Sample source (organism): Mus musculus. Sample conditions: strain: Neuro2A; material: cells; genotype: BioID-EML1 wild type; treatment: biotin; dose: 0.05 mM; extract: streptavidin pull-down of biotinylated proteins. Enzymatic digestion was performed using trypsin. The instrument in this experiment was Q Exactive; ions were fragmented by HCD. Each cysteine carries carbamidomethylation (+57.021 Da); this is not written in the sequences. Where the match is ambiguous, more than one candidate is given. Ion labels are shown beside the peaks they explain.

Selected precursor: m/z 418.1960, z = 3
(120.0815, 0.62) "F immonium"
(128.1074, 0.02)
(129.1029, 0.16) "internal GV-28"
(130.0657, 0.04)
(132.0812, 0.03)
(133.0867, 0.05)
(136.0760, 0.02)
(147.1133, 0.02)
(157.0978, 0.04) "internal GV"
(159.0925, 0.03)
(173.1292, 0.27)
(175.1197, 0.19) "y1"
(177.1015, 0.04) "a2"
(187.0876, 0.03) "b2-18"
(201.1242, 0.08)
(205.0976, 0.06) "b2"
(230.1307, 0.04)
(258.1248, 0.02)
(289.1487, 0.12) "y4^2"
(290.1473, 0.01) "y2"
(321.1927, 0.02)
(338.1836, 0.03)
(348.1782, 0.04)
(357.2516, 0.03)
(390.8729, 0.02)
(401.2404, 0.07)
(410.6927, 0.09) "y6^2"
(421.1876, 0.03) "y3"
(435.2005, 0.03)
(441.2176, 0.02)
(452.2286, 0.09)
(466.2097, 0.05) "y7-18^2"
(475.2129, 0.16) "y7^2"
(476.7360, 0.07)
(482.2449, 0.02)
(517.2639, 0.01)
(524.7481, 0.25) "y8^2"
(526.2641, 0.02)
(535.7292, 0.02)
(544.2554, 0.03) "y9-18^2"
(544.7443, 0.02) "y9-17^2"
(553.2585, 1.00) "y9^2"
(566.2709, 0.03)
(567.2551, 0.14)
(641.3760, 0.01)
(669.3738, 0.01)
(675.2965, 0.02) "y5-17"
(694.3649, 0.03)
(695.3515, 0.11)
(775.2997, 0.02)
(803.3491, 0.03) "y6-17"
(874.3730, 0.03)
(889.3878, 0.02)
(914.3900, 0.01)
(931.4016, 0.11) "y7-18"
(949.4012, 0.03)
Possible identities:
  FGVEQDRMDR (confidence 99%)
PTMs: none | Calculated monoisotopic mass: 1251.5666 Da | Error: -0.4 ppm | Explained intensity: 66% | Cleavages seen: 8 of 9 | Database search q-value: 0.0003 | Source protein: Src substrate cortactin (Cttn, Q60598) | Protein positions: 88-97 | Precursor neutral mass: 1251.566 Da | Residues whose order the peaks leave open: Q5-D6